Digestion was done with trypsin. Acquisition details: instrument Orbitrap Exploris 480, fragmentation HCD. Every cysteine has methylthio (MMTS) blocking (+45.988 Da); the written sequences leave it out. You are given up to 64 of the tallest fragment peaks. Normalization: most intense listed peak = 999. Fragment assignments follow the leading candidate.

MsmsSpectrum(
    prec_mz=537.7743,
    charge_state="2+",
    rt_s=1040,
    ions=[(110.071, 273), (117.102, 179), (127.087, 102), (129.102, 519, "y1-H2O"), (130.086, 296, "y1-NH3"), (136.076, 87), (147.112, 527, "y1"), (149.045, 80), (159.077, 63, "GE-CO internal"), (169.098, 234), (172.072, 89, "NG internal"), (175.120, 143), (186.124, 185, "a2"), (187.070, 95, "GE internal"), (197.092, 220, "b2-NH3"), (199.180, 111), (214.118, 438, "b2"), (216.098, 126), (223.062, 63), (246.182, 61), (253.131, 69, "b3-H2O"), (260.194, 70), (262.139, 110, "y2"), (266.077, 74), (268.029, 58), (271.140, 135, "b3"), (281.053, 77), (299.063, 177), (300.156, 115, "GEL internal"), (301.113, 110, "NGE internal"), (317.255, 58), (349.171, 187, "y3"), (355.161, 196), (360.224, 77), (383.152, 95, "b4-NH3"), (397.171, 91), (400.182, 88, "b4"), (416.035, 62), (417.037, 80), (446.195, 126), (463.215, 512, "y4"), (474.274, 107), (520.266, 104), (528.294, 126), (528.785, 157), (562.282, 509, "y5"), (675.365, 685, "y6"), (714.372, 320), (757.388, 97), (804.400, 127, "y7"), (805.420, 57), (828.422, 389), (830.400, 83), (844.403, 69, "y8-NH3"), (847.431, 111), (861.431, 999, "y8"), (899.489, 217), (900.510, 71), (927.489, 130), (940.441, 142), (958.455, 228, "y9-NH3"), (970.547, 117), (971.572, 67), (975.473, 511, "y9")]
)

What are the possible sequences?
VNGELVNSDK
Reliability: firm
Other possibilities: nothing close

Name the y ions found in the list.
y1, y2, y3, y4, y5, y6, y7, y8 and y9.

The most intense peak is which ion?
For m/z 861.431, the assignment is y8: the last 8 residues (GELVNSDK), charge 1+.

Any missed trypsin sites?
Zero.